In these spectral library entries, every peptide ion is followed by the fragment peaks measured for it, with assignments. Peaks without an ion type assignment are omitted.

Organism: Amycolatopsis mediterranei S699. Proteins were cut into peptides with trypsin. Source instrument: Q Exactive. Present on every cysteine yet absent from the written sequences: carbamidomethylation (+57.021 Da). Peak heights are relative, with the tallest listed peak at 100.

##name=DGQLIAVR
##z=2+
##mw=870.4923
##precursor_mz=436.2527
# m/e	I(rel)	Ion
72.081	30.4	imm(V)
84.045	19.2	imm(Q-NH3)
86.097	100.0	imm(L/I)
88.040	11.9	a1
101.071	48.6	imm(Q)
145.061	11.0	a2
173.055	18.9	b2
175.118	28.4	y1
257.161	4.1	y2-NH3
274.187	7.5	y2
283.104	11.1	b3-H2O
301.113	30.6	b3
328.198	3.9	y3-NH3
345.223	46.0	y3
414.197	7.9	b4
458.307	63.9	y4
571.391	62.7	y5
682.427	7.0	y6-NH3
Reliability: 0.99

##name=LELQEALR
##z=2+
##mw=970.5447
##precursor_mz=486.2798
# m/e	I(rel)	Ion
84.045	4.3	imm(E-H2O)
86.097	100.0	imm(L/I)
101.071	4.0	imm(Q)
102.055	7.5	imm(E)
158.092	1.5	y1-NH3
173.092	4.0	internal-EA-CO
175.119	15.7	y1
201.087	4.8	internal-EA
215.139	51.3	a2
225.123	3.9	b2-H2O
242.150	4.9	internal-LQ
243.133	43.1	b2
271.177	1.6	y2-NH3
288.201	3.5	y2
299.668	3.0	y5-H2O²⁺
314.169	1.3	internal-EAL
342.215	1.4	y3-NH3
356.217	1.3	b3
359.240	13.6	y3
371.193	1.3	internal-ELQ
488.281	22.8	y4
598.330	1.7	y5-H2O
599.315	8.0	y5-NH3
616.340	29.7	y5
712.398	1.1	y6-NH3
729.425	58.4	y6
840.454	3.7	y7-H2O
858.463	15.1	y7
Reliability: 0.99

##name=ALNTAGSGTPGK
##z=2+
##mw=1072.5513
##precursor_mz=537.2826
# m/e	I(rel)	Ion
86.097	50.8	imm(L/I)
87.055	12.3	imm(N)
147.114	14.3	y1
157.133	85.7	a2
185.129	39.8	b2
216.097	10.6	internal-NT
301.186	100.0	y3
436.212	10.7	y10-H2O²⁺
436.710	11.1	y10-NH3²⁺
603.307	45.0	y7
674.342	40.8	y8
775.388	13.0	y9
889.435	12.0	y10
Reliability: 0.99

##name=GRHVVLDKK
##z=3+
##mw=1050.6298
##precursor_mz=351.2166
# m/e	I(rel)	Ion
84.081	89.2	imm(K-NH3)
86.097	61.9	imm(L/I)
110.072	46.2	imm(H)
112.088	12.9	imm(R-NH3)
129.102	100.0	y1-H2O
130.087	25.6	y1-NH3
147.113	31.8	y1
176.098	19.1	b3²⁺
197.106	6.2	b2-NH3
214.130	21.6	b2
225.633	13.6	b4²⁺
257.198	13.1	y2-H2O
275.169	10.5	b5²⁺
275.209	32.0	y2
342.712	51.7	y6-NH3²⁺
389.219	11.0	b7²⁺
390.236	12.1	y3
422.264	10.9	a4
450.257	62.0	b4
503.315	27.3	y4
549.329	21.2	b5
602.395	6.2	y5
Reliability: 0.99

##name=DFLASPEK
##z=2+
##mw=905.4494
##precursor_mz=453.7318
# m/e	I(rel)	Ion
70.066	31.3	imm(P)
84.045	8.3	imm(E-H2O)
84.081	31.4	imm(K-NH3)
86.097	88.1	imm(L/I)
102.055	4.3	imm(E)
120.081	19.9	imm(F)
129.102	44.3	y1-H2O
130.086	23.3	y1-NH3
147.112	36.4	y1
157.133	7.9	internal-LA-CO
185.128	6.7	internal-LA
227.102	8.7	internal-PE
235.107	100.0	a2
263.102	26.4	b2
314.136	2.7	internal-SPE
373.207	38.5	y3
460.239	20.6	y4
513.263	7.5	y5-H2O
531.276	30.7	y5
644.361	39.0	y6
Reliability: 0.99